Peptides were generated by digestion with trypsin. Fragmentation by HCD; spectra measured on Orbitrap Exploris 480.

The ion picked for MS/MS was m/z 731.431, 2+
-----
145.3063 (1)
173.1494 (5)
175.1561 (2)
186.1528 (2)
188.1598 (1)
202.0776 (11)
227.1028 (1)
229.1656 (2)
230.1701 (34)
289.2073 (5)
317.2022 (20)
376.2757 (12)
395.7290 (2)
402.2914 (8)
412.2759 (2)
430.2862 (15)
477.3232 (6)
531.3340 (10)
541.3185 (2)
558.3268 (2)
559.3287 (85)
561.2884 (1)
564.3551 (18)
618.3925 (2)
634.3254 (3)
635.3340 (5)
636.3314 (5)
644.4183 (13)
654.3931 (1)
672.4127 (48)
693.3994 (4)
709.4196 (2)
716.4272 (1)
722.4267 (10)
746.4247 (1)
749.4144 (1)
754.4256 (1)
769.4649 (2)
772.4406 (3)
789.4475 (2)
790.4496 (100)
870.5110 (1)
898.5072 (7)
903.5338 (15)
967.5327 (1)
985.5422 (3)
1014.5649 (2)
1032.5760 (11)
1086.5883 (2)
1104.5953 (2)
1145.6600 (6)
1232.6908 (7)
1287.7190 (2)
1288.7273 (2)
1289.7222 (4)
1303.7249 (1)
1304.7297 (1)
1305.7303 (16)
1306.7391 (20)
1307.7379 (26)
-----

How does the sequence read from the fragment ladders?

Precursor: m/z 731.431; charge: 2+; neutral mass: 1460.847 Da.

Here is the y series, read from the C-terminus and starting from water plus a proton (19.018):
y1 376.2757: +357.2579 = K(+229.16)
y2 477.3232: +101.0475 = T
y3 564.3551: +87.0319 = S
y4 693.3994: +129.0443 = E
y5 790.4496: +97.0502 = P
y6 903.5338: +113.0842 = L/I
y7 1032.5760: +129.0422 = E
y8 1145.6600: +113.0840 = L/I
Step from the final y ion to the whole peptide (MH+): 316.19 = S with the terminal +229.16

b ladder, starting at 1.007 for a proton, read from the N-terminus:
b1 317.2022: +316.1949 = S with the terminal +229.16
b2 430.2862: +113.0840 = L/I
b3 559.3287: +129.0425 = E
b4 672.4127: +113.0840 = L/I
b5 769.4649: +97.0522 = P
b6 898.5072: +129.0423 = E
b7 985.5422: +87.0350 = S
b8 1086.5883: +101.0461 = T
Whole peptide (MH+, less water) minus the last b ion: 357.26 = K(+229.16)

Result: (tmt)-SIEIPESTK(tmt), 1460.849 Da (calculated). These steps cannot tell L from I.

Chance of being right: 0.99
Annotated peaks:
227.1028 → int(PE)
230.1701 → cleaved tag
289.2073 → a1
317.2022 → b1
376.2757 → y1
395.7290 → y5++
402.2914 → a2
412.2759 → b2-H2O
430.2862 → b2
477.3232 → y2
531.3340 → a3
541.3185 → b3-H2O
559.3287 → b3
564.3551 → y3
644.4183 → a4
672.4127 → b4
693.3994 → y4
722.4267 → precursor-H2O++
769.4649 → b5
772.4406 → y5-H2O
790.4496 → y5
870.5110 → a6
898.5072 → b6
903.5338 → y6
967.5327 → b7-H2O
985.5422 → b7
1014.5649 → y7-H2O
1032.5760 → y7
1086.5883 → b8
1145.6600 → y8